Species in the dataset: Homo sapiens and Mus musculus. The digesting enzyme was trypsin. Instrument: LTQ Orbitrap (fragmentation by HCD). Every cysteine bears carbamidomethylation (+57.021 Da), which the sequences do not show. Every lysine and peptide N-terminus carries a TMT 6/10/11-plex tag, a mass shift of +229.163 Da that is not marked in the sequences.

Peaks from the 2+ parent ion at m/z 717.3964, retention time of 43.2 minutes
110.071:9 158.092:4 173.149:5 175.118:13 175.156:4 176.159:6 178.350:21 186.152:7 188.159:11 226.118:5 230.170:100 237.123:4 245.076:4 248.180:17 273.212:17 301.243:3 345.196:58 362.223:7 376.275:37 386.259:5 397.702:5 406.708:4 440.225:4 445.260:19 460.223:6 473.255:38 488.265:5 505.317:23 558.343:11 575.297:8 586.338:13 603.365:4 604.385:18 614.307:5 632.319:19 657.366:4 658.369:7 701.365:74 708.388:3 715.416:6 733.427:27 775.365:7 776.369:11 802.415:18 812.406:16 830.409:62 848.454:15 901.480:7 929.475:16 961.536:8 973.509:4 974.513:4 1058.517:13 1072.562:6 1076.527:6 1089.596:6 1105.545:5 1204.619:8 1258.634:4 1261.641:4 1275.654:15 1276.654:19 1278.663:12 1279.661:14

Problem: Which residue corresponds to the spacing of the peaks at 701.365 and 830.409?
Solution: The separation is 129.044, consistent with glutamate (E) at residue mass 129.043.

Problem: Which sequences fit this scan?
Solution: DQLDEVEK [firm]

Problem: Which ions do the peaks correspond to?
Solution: 230.170 cleaved tag | 701.365 b4 | 830.409 b5 | 345.196 b1 | 473.255 b2 | 376.275 y1 | 733.427 y4 | 505.317 y2 | 445.260 a2 | 604.385 y3 | 802.415 a5 | 929.475 b6 | 848.454 y5 | 1058.517 b7 | 586.338 b3 | 558.343 a3 | 961.536 y6 | 901.480 a6 | 1072.562 y7-NH3 | 1089.596 y7 | 715.416 y4-H2O | 245.076 int. DE | 708.388 parent-H2O^2

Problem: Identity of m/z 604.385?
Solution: m/z 604.385 is y3: the last 3 residues (VEK), charge 1+.

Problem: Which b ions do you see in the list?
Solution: b1, b2, b3, b4, b5, b6 and b7.